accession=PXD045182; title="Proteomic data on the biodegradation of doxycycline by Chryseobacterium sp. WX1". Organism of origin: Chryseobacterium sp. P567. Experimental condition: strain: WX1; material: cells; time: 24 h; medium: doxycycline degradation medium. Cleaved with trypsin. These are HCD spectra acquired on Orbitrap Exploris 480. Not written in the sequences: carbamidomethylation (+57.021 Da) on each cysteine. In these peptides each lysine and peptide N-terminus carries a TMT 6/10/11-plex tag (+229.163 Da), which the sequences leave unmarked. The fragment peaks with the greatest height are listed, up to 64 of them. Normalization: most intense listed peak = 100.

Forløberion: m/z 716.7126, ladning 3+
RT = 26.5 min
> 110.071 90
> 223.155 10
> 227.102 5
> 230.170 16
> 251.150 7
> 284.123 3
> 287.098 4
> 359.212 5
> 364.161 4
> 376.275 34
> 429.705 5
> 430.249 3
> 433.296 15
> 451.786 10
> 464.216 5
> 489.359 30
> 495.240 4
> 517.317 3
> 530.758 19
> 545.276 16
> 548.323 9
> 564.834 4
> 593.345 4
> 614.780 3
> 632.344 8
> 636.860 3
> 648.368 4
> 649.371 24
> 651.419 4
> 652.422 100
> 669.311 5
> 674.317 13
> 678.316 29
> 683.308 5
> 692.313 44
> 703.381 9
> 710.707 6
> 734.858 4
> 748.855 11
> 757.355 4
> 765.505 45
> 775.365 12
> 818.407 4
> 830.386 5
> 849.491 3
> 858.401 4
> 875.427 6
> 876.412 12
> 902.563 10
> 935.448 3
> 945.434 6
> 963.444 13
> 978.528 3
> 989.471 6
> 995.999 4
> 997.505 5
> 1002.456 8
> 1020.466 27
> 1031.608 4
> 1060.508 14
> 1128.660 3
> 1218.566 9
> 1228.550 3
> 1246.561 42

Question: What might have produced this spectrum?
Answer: EADETTSGPEHIYLK
Probability correct: 99%

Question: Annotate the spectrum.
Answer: 110.071 [immonium H] | 223.155 [internal HI-CO] | 227.102 [internal PE] | 230.170 [whole tag] | 251.150 [internal HI] | 284.123 [internal GPE] | 359.212 [b1] | 364.161 [internal PEH] | 376.275 [y1] | 430.249 [b2] | 451.786 [y5²⁺] | 489.359 [y2] | 545.276 [b3] | 564.834 [y7²⁺] | 593.345 [y8²⁺] | 636.860 [y9²⁺] | 652.422 [y3] | 674.317 [b4] | 683.308 [b11-H2O²⁺] | 692.313 [b11²⁺] | 710.707 [parent-H2O³⁺] | 748.855 [b12²⁺] | 757.355 [b5-H2O] | 765.505 [y4] | 775.365 [b5] | 830.386 [b13²⁺] | 858.401 [b6-H2O] | 876.412 [b6] | 902.563 [y5] | 935.448 [a7] | 945.434 [b7-H2O] | 963.444 [b7] | 1002.456 [b8-H2O] | 1020.466 [b8] | 1031.608 [y6] | 1128.660 [y7] | 1218.566 [a10] | 1228.550 [b10-H2O] | 1246.561 [b10]

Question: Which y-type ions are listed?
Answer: y1, y2, y3, y4, y5, y6, y7, y8 and y9.